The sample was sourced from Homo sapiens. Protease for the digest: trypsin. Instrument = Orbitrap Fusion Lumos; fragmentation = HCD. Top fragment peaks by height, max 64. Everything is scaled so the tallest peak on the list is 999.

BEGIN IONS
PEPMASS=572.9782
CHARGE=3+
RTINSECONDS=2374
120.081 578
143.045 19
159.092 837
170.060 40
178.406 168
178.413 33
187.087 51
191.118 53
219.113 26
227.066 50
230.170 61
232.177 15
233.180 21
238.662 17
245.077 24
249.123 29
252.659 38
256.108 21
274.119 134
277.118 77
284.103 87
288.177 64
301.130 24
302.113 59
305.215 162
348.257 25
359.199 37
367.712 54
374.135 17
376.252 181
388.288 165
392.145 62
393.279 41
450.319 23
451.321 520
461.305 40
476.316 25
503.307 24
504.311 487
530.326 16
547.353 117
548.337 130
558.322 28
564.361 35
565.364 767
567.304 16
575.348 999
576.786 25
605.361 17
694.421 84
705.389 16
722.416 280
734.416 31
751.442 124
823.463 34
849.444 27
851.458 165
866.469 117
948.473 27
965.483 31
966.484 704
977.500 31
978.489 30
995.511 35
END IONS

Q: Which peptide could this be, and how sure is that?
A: [TMTpro]-AQAFEDWNK[TMTpro]
P(correct): 99%

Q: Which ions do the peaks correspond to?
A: Imm-F at 120.081; Imm-W at 159.092; internal-AF-CO at 191.118; internal-AF at 219.113; internal-ED-H2O at 227.066; internal-ED at 245.077; internal-FE-CO at 249.123; internal-DW-CO at 274.119; internal-FE at 277.118; internal-WN at 301.130; internal-DW at 302.113; intact tag at 305.215; a1 at 348.257; y3-NH3^2 at 367.712; internal-FED-H2O at 374.135; b1 at 376.252; internal-FED at 392.145; y1 at 451.321; a2 at 476.316; b2 at 504.311; a3 at 547.353; y2-NH3 at 548.337; b3-NH3 at 558.322; y2 at 565.364; p-NH3^3 at 567.304; b3 at 575.348; a4 at 694.421; b4-NH3 at 705.389; b4 at 722.416; y3-NH3 at 734.416; y3 at 751.442; a5 at 823.463; y4-NH3 at 849.444; b5 at 851.458; y4 at 866.469; b6-H2O at 948.473; b6 at 966.484; y5-H2O at 977.500; y5-NH3 at 978.489; y5 at 995.511

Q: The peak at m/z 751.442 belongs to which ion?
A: At m/z 751.442: y3, corresponding to the last 3 residues (WNK), charge 1+.

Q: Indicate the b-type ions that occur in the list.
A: b1, b2, b3, b4, b5 and b6.

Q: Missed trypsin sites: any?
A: No missed sites.